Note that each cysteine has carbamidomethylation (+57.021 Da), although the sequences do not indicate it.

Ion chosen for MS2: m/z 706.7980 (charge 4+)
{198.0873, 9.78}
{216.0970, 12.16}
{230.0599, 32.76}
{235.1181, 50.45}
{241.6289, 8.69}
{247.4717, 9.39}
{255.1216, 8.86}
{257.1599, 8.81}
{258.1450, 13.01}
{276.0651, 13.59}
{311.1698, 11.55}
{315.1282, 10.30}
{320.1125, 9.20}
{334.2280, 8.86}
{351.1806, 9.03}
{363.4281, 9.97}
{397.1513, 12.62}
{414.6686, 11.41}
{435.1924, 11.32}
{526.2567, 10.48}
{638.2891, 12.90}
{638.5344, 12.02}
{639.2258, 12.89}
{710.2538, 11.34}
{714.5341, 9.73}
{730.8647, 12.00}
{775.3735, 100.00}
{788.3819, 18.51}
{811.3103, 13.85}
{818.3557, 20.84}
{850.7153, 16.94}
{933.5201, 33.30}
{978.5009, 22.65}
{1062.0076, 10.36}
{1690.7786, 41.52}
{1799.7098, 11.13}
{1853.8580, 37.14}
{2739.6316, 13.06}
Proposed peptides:
1. CDPHEATCYDDGKTYHVGEQWQK (90%)
Modified residues: only the fixed ones
Molecular formula: C120H170N34O42S2
Monoisotopic mass: 2823.1653 Da
Precursor error: -0.9 ppm
Bond coverage: 9 of 22
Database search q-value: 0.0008
Taxon: Homo sapiens
Measured neutral mass: 2823.163 Da
Order not fixed by the main ion series: C1-D2, P3-E5, G12-V17, G18-K23
Identified fragments: 235.1181: int. PH; 257.1599: y2-H2O; 258.1450: y2-NH3; 276.0651: b2; 315.1282: int. GEQ; 320.1125: b5++; 397.1513: b7-H2O++; 639.2258: b5; 710.2538: b6; 730.8647: y12++; 775.3735: y6; 788.3819: y13++; 811.3103: b7; 1690.7786: y14; 1853.8580: y15

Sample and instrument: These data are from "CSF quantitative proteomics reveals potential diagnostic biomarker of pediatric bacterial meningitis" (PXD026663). The sample is from Homo sapiens. Label-free proteomics of cerebrospinal fluid from children with bacterial meningitis, viral meningitis and non-infected hospital controls. The aim is to find proteins that distinguish bacterial meningitis from the other groups as diagnostic biomarkers. Proteolysis was carried out with trypsin. Instrument for these spectra: Q Exactive. The peak lists were processed by MaxQuant, which moves fragments of known charge to their 1+ m/z.